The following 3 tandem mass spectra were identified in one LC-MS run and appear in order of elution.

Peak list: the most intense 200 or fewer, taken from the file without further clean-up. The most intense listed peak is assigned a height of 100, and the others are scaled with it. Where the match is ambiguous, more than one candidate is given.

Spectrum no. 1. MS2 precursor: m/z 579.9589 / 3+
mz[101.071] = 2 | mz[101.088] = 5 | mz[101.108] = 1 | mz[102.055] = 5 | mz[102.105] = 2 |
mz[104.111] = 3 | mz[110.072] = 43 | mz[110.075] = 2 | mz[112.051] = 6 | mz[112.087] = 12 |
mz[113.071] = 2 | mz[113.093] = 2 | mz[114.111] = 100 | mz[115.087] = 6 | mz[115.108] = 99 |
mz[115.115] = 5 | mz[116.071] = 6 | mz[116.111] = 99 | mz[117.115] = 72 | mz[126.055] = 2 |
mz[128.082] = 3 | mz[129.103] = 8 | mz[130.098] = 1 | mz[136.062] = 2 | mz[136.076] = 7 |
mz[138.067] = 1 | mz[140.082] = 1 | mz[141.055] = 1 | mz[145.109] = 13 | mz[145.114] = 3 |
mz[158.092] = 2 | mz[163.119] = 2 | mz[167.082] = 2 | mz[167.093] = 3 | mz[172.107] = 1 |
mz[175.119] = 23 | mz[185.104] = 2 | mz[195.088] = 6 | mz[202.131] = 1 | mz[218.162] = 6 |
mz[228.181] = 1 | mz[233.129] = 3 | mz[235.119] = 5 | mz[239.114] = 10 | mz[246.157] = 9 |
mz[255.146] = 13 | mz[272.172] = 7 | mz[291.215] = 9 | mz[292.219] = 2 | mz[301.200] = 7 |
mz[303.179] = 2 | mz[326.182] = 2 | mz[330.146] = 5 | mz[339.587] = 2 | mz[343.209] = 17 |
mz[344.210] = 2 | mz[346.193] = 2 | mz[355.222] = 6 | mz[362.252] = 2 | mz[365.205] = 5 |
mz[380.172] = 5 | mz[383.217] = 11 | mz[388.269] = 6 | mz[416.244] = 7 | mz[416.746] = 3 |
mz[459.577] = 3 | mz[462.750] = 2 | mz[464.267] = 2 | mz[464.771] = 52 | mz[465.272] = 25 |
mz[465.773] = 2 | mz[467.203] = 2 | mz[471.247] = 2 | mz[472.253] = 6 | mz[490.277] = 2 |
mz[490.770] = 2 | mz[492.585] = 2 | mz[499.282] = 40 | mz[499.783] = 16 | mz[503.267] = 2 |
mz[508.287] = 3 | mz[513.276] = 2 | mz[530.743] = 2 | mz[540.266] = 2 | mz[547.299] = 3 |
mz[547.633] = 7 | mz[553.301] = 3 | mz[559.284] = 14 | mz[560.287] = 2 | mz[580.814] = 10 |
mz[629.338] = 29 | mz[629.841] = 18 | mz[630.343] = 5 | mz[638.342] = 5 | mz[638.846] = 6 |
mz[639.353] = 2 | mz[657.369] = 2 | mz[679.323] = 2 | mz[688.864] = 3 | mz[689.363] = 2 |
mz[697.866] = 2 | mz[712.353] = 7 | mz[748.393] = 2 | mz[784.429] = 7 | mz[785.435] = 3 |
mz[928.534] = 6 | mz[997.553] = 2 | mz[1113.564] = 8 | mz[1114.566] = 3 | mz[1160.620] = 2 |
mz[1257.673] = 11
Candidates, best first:
#1 [iTRAQ4plex]-THPYS[Phospho]PK[iTRAQ4plex]SEAPR: confident
Modifications: an iTRAQ 4-plex tag on the N-terminus, phosphorylation on S5 and an iTRAQ 4-plex tag on K7 | Molecular formula: C68[13C]6H117N20[15N]2O24P | Monoisotopic mass: 1736.8491 Da | From protein: Upstream stimulatory factor 1 (Usf1, Q61069) | Taxon: Mus musculus
Assignments: immonium E at 102.055, immonium H at 110.072, immonium R-NH3 at 112.087, reporter at 114.111, reporter at 115.108, reporter at 115.115, reporter at 116.111, reporter at 117.115, immonium Y at 136.076, whole tag at 145.109, y1-NH3+ at 158.092, y3++ at 172.107, y1+ at 175.119, a1+ at 218.162, int. HP at 235.119, b1+ at 246.157, y2-NH3+ at 255.146, y2+ at 272.172, y3-NH3+ at 326.182, y3+ at 343.209, y3+ isotope at 344.210, a2+ at 355.222, b2-H2O+ at 365.205, b2+ at 383.217, y6++ at 416.244, y6++ isotope at 416.746, y7++ at 464.771, y7++ isotope at 465.272, y7++ 2nd isotope at 465.773, y4+ at 472.253, y8-H3PO4++ at 499.282, y8-H3PO4++ isotope at 499.783, parent-H3PO4+++ at 547.299, y5+ at 559.284, y5+ isotope at 560.287, y10-H3PO4++ at 629.338, y10-H3PO4++ isotope at 629.841, y10-H3PO4++ 2nd isotope at 630.343, int. PK[iTRAQ4plex]SEA at 657.369, y11-H3PO4++ at 697.866, b5-H3PO4+ at 712.353, y7+ at 928.534, y8-H3PO4+ at 997.553, y9-H3PO4+ at 1160.620, y10-H3PO4+ at 1257.673

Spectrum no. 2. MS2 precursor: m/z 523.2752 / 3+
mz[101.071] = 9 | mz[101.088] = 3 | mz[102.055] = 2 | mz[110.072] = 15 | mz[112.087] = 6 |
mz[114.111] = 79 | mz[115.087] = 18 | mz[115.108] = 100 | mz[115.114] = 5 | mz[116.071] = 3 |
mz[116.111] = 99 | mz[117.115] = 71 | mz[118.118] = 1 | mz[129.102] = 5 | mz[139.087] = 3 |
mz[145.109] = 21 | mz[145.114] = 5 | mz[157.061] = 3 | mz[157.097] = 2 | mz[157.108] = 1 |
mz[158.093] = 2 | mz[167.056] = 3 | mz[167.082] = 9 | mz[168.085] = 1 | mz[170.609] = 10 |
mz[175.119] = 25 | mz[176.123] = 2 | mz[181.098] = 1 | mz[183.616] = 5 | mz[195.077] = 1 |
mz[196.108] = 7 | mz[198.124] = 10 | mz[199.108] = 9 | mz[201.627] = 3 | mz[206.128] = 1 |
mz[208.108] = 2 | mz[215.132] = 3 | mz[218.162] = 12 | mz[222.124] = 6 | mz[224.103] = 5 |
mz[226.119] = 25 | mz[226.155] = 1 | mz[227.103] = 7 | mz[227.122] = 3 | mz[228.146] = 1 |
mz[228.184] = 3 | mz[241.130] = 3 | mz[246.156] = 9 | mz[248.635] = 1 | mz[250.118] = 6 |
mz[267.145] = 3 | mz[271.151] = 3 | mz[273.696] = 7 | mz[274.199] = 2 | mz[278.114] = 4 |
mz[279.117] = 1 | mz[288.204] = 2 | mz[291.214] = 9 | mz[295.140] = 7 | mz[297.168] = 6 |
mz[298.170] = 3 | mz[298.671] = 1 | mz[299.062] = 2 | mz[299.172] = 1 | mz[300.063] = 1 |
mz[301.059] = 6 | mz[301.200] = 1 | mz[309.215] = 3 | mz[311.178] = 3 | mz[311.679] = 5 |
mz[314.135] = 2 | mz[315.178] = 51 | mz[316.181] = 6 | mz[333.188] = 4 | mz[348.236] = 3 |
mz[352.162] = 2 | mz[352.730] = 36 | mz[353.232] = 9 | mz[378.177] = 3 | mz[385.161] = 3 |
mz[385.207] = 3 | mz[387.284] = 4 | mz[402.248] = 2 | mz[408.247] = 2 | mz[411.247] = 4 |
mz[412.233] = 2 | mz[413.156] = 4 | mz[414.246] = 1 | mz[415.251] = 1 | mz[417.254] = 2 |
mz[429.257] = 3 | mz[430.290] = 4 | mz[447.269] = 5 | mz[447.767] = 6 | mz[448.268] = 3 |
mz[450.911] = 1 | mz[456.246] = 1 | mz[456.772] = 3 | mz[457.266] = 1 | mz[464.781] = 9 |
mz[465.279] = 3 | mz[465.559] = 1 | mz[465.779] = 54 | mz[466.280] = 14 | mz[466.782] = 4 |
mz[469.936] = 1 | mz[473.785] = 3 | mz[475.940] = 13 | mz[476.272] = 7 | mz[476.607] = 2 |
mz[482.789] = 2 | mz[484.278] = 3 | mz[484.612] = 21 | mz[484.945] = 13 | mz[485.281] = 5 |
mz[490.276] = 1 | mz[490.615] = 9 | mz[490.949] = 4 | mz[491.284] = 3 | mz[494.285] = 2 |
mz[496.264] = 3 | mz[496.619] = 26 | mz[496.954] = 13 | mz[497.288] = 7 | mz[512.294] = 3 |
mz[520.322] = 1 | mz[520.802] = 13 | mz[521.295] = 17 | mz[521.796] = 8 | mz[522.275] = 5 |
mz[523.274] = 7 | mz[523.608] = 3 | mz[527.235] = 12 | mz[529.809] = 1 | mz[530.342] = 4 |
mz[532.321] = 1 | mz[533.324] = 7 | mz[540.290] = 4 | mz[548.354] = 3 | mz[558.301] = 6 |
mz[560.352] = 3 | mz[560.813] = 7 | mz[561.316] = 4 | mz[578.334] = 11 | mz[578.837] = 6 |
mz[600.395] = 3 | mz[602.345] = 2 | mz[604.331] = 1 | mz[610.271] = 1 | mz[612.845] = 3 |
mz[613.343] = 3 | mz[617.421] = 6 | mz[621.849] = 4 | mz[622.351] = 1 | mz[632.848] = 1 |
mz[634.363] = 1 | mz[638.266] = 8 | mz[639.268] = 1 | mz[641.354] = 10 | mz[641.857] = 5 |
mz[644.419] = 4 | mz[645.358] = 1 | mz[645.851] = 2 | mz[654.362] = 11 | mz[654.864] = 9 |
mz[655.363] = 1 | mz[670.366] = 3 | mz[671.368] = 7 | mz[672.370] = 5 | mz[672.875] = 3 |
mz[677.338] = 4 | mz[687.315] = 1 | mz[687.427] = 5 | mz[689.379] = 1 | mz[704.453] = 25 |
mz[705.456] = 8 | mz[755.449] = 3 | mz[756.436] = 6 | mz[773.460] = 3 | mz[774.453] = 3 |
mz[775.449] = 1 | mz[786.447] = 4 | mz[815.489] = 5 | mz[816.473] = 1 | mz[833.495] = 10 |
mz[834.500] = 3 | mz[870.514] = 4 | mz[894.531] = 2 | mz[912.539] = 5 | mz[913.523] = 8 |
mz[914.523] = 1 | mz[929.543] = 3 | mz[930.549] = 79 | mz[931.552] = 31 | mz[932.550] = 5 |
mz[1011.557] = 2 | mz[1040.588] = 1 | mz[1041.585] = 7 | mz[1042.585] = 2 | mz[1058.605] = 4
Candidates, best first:
#1 [iTRAQ4plex]-TS[Phospho]PQPESGIK[iTRAQ4plex]R: confident
Modifications: an iTRAQ 4-plex tag on the N-terminus, phosphorylation on S2 and an iTRAQ 4-plex tag on K10 | Molecular formula: C58[13C]6H111N18[15N]2O23P | Monoisotopic mass: 1566.8011 Da | From protein: RILP-like protein 1 (Rilpl1, Q9JJC6) | Taxon: Mus musculus
Assignments: immonium Q at 101.071, immonium E at 102.055, immonium R-NH3 at 112.087, reporter at 114.111, reporter at 115.108, reporter at 115.114, reporter at 116.111, reporter at 117.115, reporter isotope at 118.118, whole tag at 145.109, y1-H2O+ at 157.108, y1-NH3+ at 158.093, y1+ at 175.119, y1+ isotope at 176.123, int. PQ-CO at 198.124, int. PE-CO at 199.108, a1+ at 218.162, int. PQ at 226.119, int. PE at 227.103, int. PQ isotope at 227.122, b1+ at 246.156, y4++ at 309.215, int. PES at 314.135, b2-H3PO4+ at 315.178, b2-H3PO4+ isotope at 316.181, y5++ at 352.730, y5++ isotope at 353.232, a2+ at 385.161, y6-H2O++ at 408.247, b3-H3PO4+ at 412.233, b2+ at 413.156, y6++ at 417.254, y2-NH3+ at 430.290, y7-H2O++ at 456.772, y7-NH3++ at 457.266, y7++ at 465.779, y7++ isotope at 466.280, y7++ 2nd isotope at 466.782, parent-H3PO4+++ at 490.615, parent-H3PO4+++ isotope at 490.949, parent-H3PO4+++ 2nd isotope at 491.284, y8-H2O++ at 520.802, y8-NH3++ at 521.295, y8-NH3++ isotope at 521.796, parent+++ at 523.274, parent+++ isotope at 523.608, y8++ at 529.809, int. SGIK[iTRAQ4plex] at 530.342, b4-H3PO4+ at 540.290, y9++ at 578.334, y9++ isotope at 578.837, y4-NH3+ at 600.395, a4+ at 610.271, y10-H3PO4++ at 612.845, y10-H3PO4++ isotope at 613.343, y4+ at 617.421, b4+ at 638.266, b4+ isotope at 639.268, y5-NH3+ at 687.427, y5+ at 704.453, y5+ isotope at 705.456, int. PESGIK[iTRAQ4plex] at 756.436, y6-H2O+ at 815.489, y6-NH3+ at 816.473, y6+ at 833.495, y6+ isotope at 834.500, y7-H2O+ at 912.539, y7-NH3+ at 913.523, y7-NH3+ isotope at 914.523, y7+ at 930.549, y7+ isotope at 931.552, y7+ 2nd isotope at 932.550, y8-H2O+ at 1040.588, y8-NH3+ at 1041.585, y8-NH3+ isotope at 1042.585, y8+ at 1058.605

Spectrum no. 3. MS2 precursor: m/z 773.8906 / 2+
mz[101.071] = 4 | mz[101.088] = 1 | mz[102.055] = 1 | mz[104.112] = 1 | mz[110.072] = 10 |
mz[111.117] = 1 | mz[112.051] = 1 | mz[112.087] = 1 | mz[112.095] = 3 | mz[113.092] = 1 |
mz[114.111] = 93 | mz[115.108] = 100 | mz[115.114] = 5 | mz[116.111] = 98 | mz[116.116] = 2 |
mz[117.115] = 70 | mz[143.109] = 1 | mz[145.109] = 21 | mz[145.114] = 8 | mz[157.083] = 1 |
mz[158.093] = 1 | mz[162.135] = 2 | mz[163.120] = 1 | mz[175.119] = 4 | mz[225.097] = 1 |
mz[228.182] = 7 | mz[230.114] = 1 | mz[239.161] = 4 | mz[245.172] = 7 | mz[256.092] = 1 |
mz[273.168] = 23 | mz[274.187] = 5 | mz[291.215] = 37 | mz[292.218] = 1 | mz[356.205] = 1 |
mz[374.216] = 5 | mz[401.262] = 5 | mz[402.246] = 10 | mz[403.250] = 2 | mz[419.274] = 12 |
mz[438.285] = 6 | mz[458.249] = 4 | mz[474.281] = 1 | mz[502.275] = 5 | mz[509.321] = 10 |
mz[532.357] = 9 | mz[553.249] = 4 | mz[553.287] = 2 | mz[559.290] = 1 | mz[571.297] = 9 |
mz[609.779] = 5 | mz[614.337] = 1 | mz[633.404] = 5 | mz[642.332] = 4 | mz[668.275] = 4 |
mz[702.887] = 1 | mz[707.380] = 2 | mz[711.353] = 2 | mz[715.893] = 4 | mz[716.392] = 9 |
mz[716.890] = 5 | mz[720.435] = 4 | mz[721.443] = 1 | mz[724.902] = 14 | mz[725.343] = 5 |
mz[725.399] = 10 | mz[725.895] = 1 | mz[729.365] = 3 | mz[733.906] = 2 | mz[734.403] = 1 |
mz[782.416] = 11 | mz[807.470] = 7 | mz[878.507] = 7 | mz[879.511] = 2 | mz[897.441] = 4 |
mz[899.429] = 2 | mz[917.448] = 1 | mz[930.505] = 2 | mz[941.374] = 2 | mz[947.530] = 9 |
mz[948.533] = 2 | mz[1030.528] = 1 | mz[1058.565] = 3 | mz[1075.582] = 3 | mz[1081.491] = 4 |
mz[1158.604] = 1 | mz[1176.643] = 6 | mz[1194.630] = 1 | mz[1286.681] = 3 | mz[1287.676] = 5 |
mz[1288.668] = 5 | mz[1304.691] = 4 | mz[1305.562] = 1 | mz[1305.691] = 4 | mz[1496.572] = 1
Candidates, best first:
#1 [iTRAQ4plex]-QTQS[Phospho]ASSTLQK[iTRAQ4plex]: confident
Modifications: an iTRAQ 4-plex tag on the N-terminus, phosphorylation on S4 and an iTRAQ 4-plex tag on K11 | Molecular formula: C55[13C]6H108N17[15N]2O25P | Monoisotopic mass: 1545.7643 Da | From protein: Mitogen-activated protein kinase kinase kinase kinase 4 (Map4k4, P97820) | Taxon: Mus musculus
Assignments: immonium Q at 101.071, reporter at 114.111, reporter at 115.108, reporter at 115.114, reporter at 116.111, reporter at 116.116, reporter at 117.115, whole tag at 145.109, int. TQ at 230.114, a1+ at 245.172, b1+ at 273.168, y1-NH3+ at 274.187, y1+ at 291.215, y1+ isotope at 292.218, b2-H2O+ at 356.205, b2+ at 374.216, y2-H2O+ at 401.262, y2-NH3+ at 402.246, y2-NH3+ isotope at 403.250, y2+ at 419.274, a3+ at 474.281, b3+ at 502.275, y3+ at 532.357, b4-H3PO4+ at 571.297, y4+ at 633.404, b5-H3PO4+ at 642.332, y5+ at 720.435, y5+ isotope at 721.443, parent-H3PO4++ at 724.902, parent-H3PO4++ isotope at 725.399, parent-H3PO4++ 2nd isotope at 725.895, b6-H3PO4+ at 729.365, y6+ at 807.470, y7+ at 878.507, y7+ isotope at 879.511, b8-H3PO4+ at 917.448, y8-H3PO4+ at 947.530, y8-H3PO4+ isotope at 948.533, b9-H3PO4+ at 1030.528, y9-H3PO4+ at 1075.582, y10-H3PO4+ at 1176.643

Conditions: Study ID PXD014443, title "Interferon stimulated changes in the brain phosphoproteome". Origin (species): Mus musculus. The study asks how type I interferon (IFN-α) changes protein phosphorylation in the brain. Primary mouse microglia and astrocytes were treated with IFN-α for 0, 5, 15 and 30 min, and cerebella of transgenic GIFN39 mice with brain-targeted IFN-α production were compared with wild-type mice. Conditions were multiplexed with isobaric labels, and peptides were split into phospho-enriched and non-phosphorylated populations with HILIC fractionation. Sample conditions: material: primary astrocytes; extract: singly phosphorylated peptides; fraction: 2. Protease for the digest: trypsin. Instrument: Q Exactive.